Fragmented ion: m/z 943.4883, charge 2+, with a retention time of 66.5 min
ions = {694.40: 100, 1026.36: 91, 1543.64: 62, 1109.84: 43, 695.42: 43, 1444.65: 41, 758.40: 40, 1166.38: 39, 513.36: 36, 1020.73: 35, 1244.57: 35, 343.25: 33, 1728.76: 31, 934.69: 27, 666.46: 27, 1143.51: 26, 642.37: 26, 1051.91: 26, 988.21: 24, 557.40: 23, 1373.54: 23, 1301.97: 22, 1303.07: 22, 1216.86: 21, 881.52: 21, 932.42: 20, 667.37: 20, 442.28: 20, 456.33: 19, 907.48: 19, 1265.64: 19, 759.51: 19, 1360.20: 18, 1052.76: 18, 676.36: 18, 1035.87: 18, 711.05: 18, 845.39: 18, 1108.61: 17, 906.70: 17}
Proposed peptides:
  [TMT6plex]-IVAETMNNYLFGER, probability 99%
Monoisotopic mass: 1884.9607 Da; Error: +0.7 ppm; Matched intensity: 29%; Species: Homo sapiens; Stretches of unproven order: M6-Y9, L10-R14
Fragment matches:
  1143.51 y9
  1244.57 y10
  1373.54 y11
  1444.65 y12
  1543.64 y13
  343.25 b1
  442.28 b2
  513.36 b3
  642.37 b4
  1265.64 b9
  934.69 p-H2O^2+

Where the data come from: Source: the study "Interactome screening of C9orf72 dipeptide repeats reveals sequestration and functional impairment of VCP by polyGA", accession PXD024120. This one is from Homo sapiens. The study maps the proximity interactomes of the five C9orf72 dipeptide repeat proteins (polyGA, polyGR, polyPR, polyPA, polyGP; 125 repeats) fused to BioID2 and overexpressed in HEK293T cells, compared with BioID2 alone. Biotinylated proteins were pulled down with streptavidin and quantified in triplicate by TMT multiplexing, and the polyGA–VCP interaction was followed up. Experimental condition: strain: HEK293T; material: cells; extract: streptavidin pull-down of biotinylated proteins; mixed conditions: BioID2 alone, BioID2-polyGP, -polyGA, -polyPA, -polyGR, -polyPR, pools. The protein sample was treated with trypsin for digestion. Precursors were fragmented using CID; instrument: Orbitrap Fusion Lumos. Fragment m/z values are accurate only to about 0.5.